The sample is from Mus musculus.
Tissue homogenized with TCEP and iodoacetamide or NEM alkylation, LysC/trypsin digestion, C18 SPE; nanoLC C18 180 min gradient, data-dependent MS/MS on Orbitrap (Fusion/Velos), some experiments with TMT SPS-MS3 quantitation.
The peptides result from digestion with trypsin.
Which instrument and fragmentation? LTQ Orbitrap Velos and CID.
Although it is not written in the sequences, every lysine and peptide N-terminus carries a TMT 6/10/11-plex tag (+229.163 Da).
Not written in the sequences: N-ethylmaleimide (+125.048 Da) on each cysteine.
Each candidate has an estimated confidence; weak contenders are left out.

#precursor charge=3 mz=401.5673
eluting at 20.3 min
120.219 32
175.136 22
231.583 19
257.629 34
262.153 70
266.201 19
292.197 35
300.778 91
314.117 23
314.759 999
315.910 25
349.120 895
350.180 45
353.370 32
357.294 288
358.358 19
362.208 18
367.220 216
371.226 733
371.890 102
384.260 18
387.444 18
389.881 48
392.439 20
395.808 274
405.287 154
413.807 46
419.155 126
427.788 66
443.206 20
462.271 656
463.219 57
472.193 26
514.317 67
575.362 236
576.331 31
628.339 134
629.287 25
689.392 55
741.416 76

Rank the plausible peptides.
HFNLLSSR - almost certain, 99%

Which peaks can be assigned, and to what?
262.153: y2
362.208: b4-H2O++
367.220: b1
371.226: b4++
462.271: y4
514.317: b2
575.362: y5
628.339: b3
689.392: y6
741.416: b4

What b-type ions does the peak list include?
b1, b2, b3 and b4.

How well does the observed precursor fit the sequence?
Theory gives m/z 401.5663; the error is then +2.5 ppm.

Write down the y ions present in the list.
y2, y4, y5 and y6.

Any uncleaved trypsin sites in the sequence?
No missed cleavages.